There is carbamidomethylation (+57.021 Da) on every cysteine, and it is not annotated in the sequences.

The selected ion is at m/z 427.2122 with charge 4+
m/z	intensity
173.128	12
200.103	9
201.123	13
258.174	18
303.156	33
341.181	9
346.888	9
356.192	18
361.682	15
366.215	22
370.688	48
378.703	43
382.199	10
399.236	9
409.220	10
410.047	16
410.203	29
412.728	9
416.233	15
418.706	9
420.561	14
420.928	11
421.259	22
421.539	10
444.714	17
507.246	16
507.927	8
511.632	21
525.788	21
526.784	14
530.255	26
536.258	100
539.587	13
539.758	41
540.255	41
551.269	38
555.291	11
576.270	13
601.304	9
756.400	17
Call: VSRFN[Deamidated]GGVAPDHSKSF - possible, 55%
Observed mass: 1704.820 Da
Labelled peaks:
* 536.258 = y15 3+
* 551.269 = b11 2+
* 303.156 = b5 2+
* 444.714 = y8 2+
* 507.246 = y14 3+

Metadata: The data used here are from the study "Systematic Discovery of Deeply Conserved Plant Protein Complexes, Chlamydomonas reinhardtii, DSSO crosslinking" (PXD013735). Sampled organism(s): Chlamydomonas reinhardtii. Conditions of this sample: run type: fraction series; strain: UTEX 90; material: whole-cell native extract; treatment: DSSO crosslinking (0.5 mM, 1 hour); extract: size exclusion chromatography fraction of native extract; fraction: SEC fraction 15. The digestion used chymotrypsin. Instrument used: Orbitrap Fusion Lumos. Fragmentation used: CID.